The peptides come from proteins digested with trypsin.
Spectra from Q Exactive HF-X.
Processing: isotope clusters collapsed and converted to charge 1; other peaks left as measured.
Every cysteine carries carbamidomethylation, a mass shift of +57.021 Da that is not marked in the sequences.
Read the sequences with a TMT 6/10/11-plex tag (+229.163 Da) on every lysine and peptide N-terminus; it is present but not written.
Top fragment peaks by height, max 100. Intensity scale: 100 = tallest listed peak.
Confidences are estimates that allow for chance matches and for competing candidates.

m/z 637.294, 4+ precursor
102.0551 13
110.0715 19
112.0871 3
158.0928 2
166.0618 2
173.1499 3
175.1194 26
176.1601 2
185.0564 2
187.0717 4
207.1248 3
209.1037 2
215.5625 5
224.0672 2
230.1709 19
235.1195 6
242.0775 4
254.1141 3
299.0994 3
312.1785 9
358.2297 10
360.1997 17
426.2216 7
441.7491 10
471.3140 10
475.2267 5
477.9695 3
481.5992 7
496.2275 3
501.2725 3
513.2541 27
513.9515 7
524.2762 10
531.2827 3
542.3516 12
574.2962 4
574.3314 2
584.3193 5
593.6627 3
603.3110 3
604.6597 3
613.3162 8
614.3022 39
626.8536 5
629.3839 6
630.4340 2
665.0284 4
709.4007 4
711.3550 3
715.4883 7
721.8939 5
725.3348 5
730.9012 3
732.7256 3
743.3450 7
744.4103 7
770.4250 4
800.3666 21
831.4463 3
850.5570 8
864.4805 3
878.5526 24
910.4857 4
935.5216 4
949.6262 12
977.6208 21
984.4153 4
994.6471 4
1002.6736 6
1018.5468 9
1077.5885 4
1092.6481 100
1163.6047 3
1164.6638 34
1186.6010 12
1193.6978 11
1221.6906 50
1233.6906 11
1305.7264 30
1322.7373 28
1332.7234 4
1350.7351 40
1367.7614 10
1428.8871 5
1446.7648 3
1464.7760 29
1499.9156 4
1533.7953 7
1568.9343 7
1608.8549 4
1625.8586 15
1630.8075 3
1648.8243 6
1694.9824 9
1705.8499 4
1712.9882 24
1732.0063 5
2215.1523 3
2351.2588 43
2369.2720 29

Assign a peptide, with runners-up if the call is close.
AGKYVDEENS[+79.9663]DGETSNHR
Confidence in the match: confident, 99%

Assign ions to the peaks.
Imm-E 102.0551 | Imm-H 110.0715 | Imm-R-NH3 112.0871 | y1-NH3 158.0928 | y1 175.1194 | GE internal 187.0717 | whole tag 230.1709 | y2 312.1785 | b2 358.2297 | y3 426.2216 | y4-NH3 496.2275 | y4 513.2541 | y5 614.3022 | b3 715.4883 | y6-H2O 725.3348 | y6 743.3450 | y7 800.3666 | a4 850.5570 | b4 878.5526 | a5 949.6262 | b5 977.6208 | y9-H3PO4 984.4153 | b6 1092.6481 | a7 1193.6978 | b7 1221.6906 | a8 1322.7373 | b8-H2O 1332.7234 | b8 1350.7351 | b9-H2O 1446.7648 | b9 1464.7760 | b10-H3PO4 1533.7953 | b11-H3PO4 1648.8243 | b12-H3PO4 1705.8499